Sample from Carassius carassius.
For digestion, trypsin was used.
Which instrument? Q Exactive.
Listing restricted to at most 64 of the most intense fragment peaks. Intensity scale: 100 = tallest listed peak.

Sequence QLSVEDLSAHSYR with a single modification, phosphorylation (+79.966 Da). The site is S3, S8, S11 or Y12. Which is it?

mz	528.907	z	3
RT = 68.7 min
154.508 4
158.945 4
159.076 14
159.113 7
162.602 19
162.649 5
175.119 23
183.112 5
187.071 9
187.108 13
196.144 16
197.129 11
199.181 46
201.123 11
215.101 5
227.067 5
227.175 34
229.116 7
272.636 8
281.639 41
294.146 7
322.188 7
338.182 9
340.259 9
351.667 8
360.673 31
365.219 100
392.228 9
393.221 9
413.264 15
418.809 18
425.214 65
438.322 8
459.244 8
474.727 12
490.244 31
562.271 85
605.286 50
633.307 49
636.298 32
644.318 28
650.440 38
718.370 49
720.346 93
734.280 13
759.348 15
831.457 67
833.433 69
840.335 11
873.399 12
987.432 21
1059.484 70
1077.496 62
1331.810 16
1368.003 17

Putting the modification on S3 matches y6 at 720.346, y7 at 833.433 and y9 at 1077.496; putting it on S8 does not. Ion evidence (y4 at 562.271, y6 at 720.346 and y7 at 833.433) fits S3, not S11. A modification at S3 accounts for y4 at 562.271, y6 at 720.346 and y7 at 833.433, whereas one at Y12 does not. Position of the modification: S3. Written out: QLS[Phospho]VEDLSAHSYR.

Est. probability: 99%
Peaks accounted for:
y6 720.35
y4 562.27
y9-H2O 1059.48
y7 833.43
y3 425.21
y9 1077.50
y5 633.31
y4++ 281.64
y6++ 360.67
y1 175.12
int SA 159.08
b6-H2O 734.28
y8++ 474.73
int LS 201.12
y2 338.18
y4-H2O++ 272.64
y6-H2O++ 351.67
int VE 229.12
int LS-H2O 183.11